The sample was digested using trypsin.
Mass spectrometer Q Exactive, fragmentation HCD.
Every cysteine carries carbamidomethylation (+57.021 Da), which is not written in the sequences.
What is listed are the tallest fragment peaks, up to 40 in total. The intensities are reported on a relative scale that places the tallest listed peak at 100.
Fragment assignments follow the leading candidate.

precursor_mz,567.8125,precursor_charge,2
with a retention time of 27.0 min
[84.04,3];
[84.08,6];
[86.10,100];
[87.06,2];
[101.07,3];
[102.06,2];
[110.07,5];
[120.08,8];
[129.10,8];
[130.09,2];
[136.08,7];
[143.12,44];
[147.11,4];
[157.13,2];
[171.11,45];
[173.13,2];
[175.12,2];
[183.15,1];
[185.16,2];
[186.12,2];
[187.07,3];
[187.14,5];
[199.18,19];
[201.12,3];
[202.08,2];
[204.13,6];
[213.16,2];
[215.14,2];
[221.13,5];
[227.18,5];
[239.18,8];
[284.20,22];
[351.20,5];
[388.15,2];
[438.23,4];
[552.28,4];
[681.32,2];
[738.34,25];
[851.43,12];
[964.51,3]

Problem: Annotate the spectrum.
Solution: 84.04 [immonium E-H2O] | 84.08 [immonium K-NH3] | 86.10 [immonium L/I] | 87.06 [immonium N] | 102.06 [immonium E] | 120.08 [immonium F] | 129.10 [y1-H2O] | 130.09 [y1-NH3] | 143.12 [a2] | 147.11 [y1] | 171.11 [b2] | 185.16 [internal-VI-CO] | 186.12 [y2-H2O] | 187.07 [internal-GE] | 199.18 [internal-IL-CO] | 202.08 [internal-NS] | 204.13 [y2] | 213.16 [internal-VI] | 227.18 [internal-IL] | 284.20 [b3] | 351.20 [y3] | 388.15 [internal-GENS] | 438.23 [y4] | 552.28 [y5] | 681.32 [y6] | 738.34 [y7] | 851.43 [y8] | 964.51 [y9]

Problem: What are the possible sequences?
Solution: AVILGENSFGK, probability 99%

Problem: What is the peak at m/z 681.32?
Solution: The peak at m/z 681.32 belongs to y6, i.e. the last 6 residues (ENSFGK), charge 1+.

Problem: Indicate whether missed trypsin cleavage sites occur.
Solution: Missed sites: 0.